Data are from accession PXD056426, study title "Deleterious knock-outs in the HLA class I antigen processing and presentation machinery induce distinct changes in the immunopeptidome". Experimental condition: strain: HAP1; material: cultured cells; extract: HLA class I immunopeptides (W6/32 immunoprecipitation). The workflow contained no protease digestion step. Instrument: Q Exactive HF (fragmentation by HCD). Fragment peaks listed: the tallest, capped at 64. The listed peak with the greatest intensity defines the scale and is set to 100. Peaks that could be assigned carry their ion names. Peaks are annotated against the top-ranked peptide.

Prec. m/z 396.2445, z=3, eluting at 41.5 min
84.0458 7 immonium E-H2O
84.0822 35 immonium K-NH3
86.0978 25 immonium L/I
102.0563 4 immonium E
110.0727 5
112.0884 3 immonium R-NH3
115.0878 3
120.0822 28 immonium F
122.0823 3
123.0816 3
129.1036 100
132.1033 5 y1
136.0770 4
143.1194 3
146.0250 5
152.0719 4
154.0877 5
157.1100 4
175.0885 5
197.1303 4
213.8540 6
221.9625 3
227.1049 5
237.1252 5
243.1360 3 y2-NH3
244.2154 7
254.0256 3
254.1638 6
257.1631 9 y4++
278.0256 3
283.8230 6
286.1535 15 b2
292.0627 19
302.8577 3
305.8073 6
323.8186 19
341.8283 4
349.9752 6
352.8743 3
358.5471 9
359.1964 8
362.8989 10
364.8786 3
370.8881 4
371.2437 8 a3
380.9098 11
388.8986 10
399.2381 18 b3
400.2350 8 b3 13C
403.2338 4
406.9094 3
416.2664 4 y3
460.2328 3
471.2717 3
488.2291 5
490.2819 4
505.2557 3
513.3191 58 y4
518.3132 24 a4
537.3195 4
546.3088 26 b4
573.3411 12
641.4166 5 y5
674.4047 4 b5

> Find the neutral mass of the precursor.
(m/z − 1.00728) × 3 = 1185.712 Da.

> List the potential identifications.
REIFKPRQL [99%]

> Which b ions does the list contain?
b2, b3, b4 and b5.

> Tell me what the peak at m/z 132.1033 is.
What appears at m/z 132.1033 is y1, namely the last residue (L), charge 1+.

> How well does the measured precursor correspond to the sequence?
The mass error is +11.3 ppm, as the calculated m/z is 396.2400.

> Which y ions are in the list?
y1, y3, y4 and y5.